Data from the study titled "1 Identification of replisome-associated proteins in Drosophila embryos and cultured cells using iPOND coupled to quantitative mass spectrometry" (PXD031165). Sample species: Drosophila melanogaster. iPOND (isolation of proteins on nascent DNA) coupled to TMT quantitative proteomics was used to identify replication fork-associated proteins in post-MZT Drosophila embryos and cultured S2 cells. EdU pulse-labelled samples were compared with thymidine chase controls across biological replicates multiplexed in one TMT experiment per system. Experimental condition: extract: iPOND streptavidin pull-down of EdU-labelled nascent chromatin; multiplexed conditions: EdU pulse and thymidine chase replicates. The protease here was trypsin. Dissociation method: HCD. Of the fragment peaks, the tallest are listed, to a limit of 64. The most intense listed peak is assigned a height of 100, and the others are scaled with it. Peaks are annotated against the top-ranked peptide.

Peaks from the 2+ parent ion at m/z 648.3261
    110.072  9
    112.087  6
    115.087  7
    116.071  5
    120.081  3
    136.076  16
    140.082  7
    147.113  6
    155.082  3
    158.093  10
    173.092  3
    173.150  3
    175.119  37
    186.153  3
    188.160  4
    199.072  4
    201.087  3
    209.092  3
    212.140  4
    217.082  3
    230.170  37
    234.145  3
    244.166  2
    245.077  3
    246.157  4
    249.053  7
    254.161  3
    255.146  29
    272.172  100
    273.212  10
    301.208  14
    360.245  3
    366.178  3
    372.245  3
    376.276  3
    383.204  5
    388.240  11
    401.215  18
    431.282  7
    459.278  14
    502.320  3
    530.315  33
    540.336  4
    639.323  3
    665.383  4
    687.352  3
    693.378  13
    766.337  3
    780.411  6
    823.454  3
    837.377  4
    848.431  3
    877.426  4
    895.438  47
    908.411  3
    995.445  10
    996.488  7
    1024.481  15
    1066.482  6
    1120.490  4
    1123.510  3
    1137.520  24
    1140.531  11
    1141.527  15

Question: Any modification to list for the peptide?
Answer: Yep: a TMT 6/10/11-plex tag on the N-terminus.

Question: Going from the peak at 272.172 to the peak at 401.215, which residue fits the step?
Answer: It works out to 129.043, which fits glutamate (E) (residue mass 129.043).

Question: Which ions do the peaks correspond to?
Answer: y(1) +R = 175.119, y(2) +P = 272.172, y(3) +E = 401.215, y(6) +YSD = 766.337, y(7) +A = 837.377, y(8) +A = 908.411, y(9) +S = 995.445, b(1) +[TMT6plex]-A = 301.208, b(2) +S = 388.240, b(3) +A = 459.278, b(4) +A = 530.315, b(5) +Y = 693.378, b(6) +S = 780.411, b(7) +D = 895.438, b(8) +E = 1024.481, y(1)-NH3 = 158.093, y(2)-H2O = 254.161, y(2)-NH3 = 255.146, y(3)-H2O = 383.204, b(7)-H2O = 877.426, a(1) = 273.212, a(2) = 360.245, a(3) = 431.282, a(4) = 502.320, a(5) = 665.383, a(8) = 996.488, precursor-H2O 2+ = 639.323, int DE-CO = 217.082, int DE = 245.077, imm R-NH3 = 112.087, imm Y = 136.076, cleaved tag = 230.170

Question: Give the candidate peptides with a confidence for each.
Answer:
- [TMT6plex]-ASAAYSDEPR	very high, 99%

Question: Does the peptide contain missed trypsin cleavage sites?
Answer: Zero.

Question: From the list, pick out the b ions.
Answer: b1, b2, b3, b4, b5, b6, b7 and b8.

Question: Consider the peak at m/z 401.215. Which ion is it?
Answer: The ion y(3) accounts for m/z 401.215: the last 3 residues (EPR), charge 1+.